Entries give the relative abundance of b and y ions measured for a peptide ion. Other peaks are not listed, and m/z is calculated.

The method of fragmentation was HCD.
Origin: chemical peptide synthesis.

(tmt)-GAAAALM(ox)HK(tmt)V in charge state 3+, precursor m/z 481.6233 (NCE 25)
(306.705 1000) [y3++]
(380.223 714) [y4++]
(429.266 57) [b3+]
(436.765 286) [y5++]
(472.283 86) [y6++]
(475.344 743) [y2+]
(484.763 457) [b8++]
(500.303 229) [b4+]
(571.340 743) [b5+]
(612.403 628) [y3+]
(684.424 486) [b6+]
(759.438 114) [y4+]
(831.460 200) [b7+]

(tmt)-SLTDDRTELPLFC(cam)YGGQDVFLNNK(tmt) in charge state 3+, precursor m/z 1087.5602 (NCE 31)
(317.202 84) [b1+]
(376.276 221) [y1+]
(430.286 74) [b2+]
(432.761 21) [y5++]
(459.248 63) [b6++]
(490.319 242) [y2+]
(509.772 21) [b7++]
(531.334 42) [b3+]
(574.293 263) [b8++]
(604.362 526) [y3+]
(630.835 221) [b9++]
(632.348 21) [y9++]
(646.361 631) [b4+]
(679.362 84) [b10++]
(717.446 432) [y4+]
(735.904 284) [b11++]
(742.391 53) [y11++]
(761.388 358) [b5+]
(809.438 326) [b12++]
(822.406 32) [y12++]
(864.514 674) [y5+]
(889.453 432) [b13++]
(895.940 21) [y13++]
(963.582 484) [y6+]
(970.985 284) [b14++]
(999.496 221) [b15++]
(1001.009 168) [y15++]
(1028.006 126) [b16++]
(1057.551 116) [y16++]
(1078.609 347) [y7+]
(1092.036 232) [b17++]
(1147.579 116) [b8+]
(1149.549 1000) [b18++]
(1199.083 337) [b19++]
(1206.668 84) [y8+]
(1250.646 295) [y19++]
(1260.663 284) [b9+]
(1263.689 147) [y9+]
(1272.618 253) [b20++]
(1308.160 463) [y20++]
(1320.711 368) [y10+]
(1329.160 147) [b21++]
(1357.716 21) [b10+]
(1365.673 21) [y21++]
(1386.181 74) [b22++]
(1416.197 53) [y22++]
(1443.203 21) [b23++]
(1470.800 63) [b11+]
(1472.739 63) [y23++]
(1483.774 147) [y11+]
(1617.869 74) [b12+]
(1643.805 116) [y12+]

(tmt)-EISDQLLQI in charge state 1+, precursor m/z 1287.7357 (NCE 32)
(260.160 20) [y2+]
(359.213 350) [b1+]
(472.297 280) [b2+]
(559.329 140) [b3+]
(674.356 1000) [b4+]
(802.414 940) [b5+]
(915.498 900) [b6+]
(1028.583 520) [b7+]
(1156.641 250) [b8+]

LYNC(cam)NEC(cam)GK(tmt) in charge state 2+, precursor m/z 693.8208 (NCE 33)
(277.155 250) [b2+]
(376.276 230) [y1+]
(391.198 150) [b3+]
(433.297 880) [y2+]
(498.726 100) [y6++]
(551.228 30) [b4+]
(555.747 100) [y7++]
(593.328 1000) [y3+]
(637.279 50) [y8++]
(722.370 410) [y4+]
(836.413 480) [y5+]
(996.444 230) [y6+]
(1110.487 170) [y7+]

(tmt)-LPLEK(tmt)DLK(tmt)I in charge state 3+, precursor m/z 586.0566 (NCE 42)
(343.254 1000) [b1+]
(440.307 30) [b2+]
(489.360 250) [y2+]
(520.349 20) [b5++]
(537.868 130) [y5++]
(553.391 50) [b3+]
(577.863 250) [b6++]
(602.444 310) [y3+]
(634.405 30) [b7++]
(658.931 90) [y7++]
(682.434 70) [b4+]
(707.458 1000) [y8++]
(717.471 130) [y4+]
(1154.719 10) [b6+]
(1413.908 10) [y8+]

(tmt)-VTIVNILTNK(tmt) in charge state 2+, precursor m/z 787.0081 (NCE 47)
(329.239 810) [b1+]
(376.276 300) [y1+]
(430.286 1000) [b2+]
(490.319 170) [y2+]
(543.370 410) [b3+]
(591.366 170) [y3+]
(642.439 230) [b4+]
(704.450 90) [y4+]
(756.482 270) [b5+]
(817.534 20) [y5+]
(869.566 50) [b6+]
(931.577 20) [y6+]
(982.650 10) [b7+]
(1030.646 10) [y7+]

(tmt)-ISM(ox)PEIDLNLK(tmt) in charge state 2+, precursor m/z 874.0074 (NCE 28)
(343.254 1000) [b1+]
(376.276 750) [y1+]
(430.286 500) [b2+]
(489.360 250) [y2+]
(577.322 750) [b3+]
(716.487 750) [y4+]
(831.514 250) [y5+]
(1031.528 250) [b7+]
(1170.693 500) [y8+]